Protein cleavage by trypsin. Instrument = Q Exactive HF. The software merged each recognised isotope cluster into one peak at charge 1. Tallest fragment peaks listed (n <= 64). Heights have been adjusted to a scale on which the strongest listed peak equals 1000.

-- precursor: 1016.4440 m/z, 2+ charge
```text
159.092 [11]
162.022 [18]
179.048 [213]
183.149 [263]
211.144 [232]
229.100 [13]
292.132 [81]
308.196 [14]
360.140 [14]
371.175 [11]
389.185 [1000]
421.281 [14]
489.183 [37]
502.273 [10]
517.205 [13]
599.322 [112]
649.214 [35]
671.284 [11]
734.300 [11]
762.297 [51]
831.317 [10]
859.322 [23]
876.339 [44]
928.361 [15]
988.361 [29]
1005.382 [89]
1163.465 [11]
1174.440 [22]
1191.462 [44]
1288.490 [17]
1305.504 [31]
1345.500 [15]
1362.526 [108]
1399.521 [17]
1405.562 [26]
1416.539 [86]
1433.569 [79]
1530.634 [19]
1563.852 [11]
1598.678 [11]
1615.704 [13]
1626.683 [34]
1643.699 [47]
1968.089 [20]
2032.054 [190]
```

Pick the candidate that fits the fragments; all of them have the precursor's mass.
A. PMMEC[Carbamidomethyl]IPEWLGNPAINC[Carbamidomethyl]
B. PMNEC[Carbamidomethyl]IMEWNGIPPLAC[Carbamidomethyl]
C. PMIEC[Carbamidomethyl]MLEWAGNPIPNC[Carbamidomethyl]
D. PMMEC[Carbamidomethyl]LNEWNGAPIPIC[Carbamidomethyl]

Pick D, PMMEC[Carbamidomethyl]LNEWNGAPIPIC[Carbamidomethyl].

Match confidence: firm, 99%
Explained peaks:
y1 179.048
y2 292.132
y3 389.185
y4 502.273
y5 599.322
b2 229.100
b3 360.140
b4 489.183
b5 649.214
b6 762.297
b7 876.339
b8 1005.382
b9 1191.462
b10 1305.504
b11 1362.526
b12 1433.569
b14 1643.699
y3-H2O 371.175
b7-NH3 859.322
b8-NH3 988.361
b9-NH3 1174.440
b10-NH3 1288.490
b11-NH3 1345.500
b12-NH3 1416.539
b14-NH3 1626.683
a6 734.300
a9 1163.465
a12 1405.562
a14 1615.704
PI-CO internal 183.149
PI internal 211.144
PIP internal 308.196
PIPI internal 421.281
EC[Carbamidomethyl]LN internal 517.205
Imm-W 159.092